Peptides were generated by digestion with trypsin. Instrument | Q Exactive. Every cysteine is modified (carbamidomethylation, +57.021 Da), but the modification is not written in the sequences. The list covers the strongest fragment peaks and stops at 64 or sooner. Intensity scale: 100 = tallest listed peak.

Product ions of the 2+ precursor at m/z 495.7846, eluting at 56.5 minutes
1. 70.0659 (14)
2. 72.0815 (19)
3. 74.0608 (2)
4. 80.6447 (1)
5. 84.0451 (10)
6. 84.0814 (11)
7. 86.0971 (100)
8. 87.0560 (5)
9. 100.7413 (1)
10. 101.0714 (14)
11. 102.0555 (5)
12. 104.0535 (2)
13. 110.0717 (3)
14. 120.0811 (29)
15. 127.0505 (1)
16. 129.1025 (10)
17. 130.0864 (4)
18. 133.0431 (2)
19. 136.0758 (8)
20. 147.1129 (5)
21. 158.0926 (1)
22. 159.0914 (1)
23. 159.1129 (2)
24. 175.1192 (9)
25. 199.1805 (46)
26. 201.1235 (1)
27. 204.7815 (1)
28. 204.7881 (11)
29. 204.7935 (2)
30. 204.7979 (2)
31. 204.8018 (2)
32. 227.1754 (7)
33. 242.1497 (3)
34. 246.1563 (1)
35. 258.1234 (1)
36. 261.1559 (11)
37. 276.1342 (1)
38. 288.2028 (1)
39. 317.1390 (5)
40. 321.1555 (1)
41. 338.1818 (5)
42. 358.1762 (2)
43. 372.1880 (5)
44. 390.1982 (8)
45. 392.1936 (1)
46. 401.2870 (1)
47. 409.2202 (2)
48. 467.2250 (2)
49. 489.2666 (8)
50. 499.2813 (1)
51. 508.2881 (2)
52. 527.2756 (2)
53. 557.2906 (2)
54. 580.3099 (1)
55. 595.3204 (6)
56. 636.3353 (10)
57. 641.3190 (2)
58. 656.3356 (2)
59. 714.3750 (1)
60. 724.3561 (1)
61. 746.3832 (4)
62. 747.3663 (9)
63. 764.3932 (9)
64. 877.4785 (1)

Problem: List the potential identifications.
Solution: LIQFVEGGK
ID confidence: confident

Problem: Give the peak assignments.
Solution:
m/z 147.1129: y1 +K
m/z 261.1559: y3 +GG
m/z 390.1982: y4 +E
m/z 489.2666: y5 +V
m/z 636.3353: y6 +F
m/z 764.3932: y7 +Q
m/z 877.4785: y8 +I
m/z 227.1754: b2 +LI
m/z 129.1025: y1-H2O
m/z 130.0864: y1-NH3
m/z 372.1880: y4-H2O
m/z 746.3832: y7-H2O
m/z 747.3663: y7-NH3
m/z 199.1805: a2
m/z 242.1497: IQ internal
m/z 276.1342: QF internal
m/z 72.0815: immonium V
m/z 84.0451: immonium E-H2O
m/z 84.0814: immonium K-NH3
m/z 86.0971: immonium L/I
m/z 101.0714: immonium Q
m/z 102.0555: immonium E
m/z 120.0811: immonium F

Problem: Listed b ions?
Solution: b2.

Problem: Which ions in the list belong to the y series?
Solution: y1, y3, y4, y5, y6, y7 and y8.